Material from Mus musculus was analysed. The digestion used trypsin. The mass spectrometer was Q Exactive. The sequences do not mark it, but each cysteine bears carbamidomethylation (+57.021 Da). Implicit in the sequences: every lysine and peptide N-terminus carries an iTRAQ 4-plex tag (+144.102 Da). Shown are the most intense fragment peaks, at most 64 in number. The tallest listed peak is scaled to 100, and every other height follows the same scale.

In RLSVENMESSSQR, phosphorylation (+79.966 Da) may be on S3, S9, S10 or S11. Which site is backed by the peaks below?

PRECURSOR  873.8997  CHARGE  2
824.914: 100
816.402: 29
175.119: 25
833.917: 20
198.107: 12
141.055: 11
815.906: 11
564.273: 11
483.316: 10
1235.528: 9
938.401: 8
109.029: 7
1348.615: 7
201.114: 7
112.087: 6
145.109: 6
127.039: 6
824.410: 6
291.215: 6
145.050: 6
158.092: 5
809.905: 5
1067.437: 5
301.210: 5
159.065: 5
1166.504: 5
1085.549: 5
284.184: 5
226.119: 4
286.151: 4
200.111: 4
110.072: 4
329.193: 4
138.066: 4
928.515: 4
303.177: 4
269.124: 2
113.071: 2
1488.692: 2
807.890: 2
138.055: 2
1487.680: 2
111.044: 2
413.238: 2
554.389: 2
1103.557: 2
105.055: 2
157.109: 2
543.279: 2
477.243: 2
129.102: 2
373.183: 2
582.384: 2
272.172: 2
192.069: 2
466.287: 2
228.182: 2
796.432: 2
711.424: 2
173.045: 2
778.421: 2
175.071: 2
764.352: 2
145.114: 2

The site of modification is S3; the peptide is RLS[+79.9663]VENMESSSQR. Agreement with y5 at 564.273, y8 at 938.401 and y9 at 1067.437 is found for S3 but not for S9. Ion(s) y5 at 564.273, y8 at 938.401 and y9 at 1067.437: match for S3, no match for S10. Evidence: y5 at 564.273, y8 at 938.401 and y9 at 1067.437. Fits S3. Does not fit S11.

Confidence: almost certain, 99%
Fragment assignments: 175.119 = y1 | 303.177 = y2 | 477.243 = y4 | 564.273 = y5 | 938.401 = y8 | 1067.437 = y9 | 1166.504 = y10 | 301.210 = b1 | 157.109 = y1-H2O | 158.092 = y1-NH3 | 286.151 = y2-NH3 | 373.183 = y3-NH3 | 1235.528 = y11-H3PO4 | 1348.615 = y12-H3PO4 | 483.316 = b3-H3PO4 | 582.384 = b4-H3PO4 | 711.424 = b5-H3PO4 | 413.238 = b6-H3PO4^2 | 1085.549 = b8-H3PO4 | 543.279 = b8-H3PO4^2 | 824.914 = precursor-H3PO4^2 | 175.071 = internal SS | 112.087 = imm. R-NH3 | 145.109 = tag ion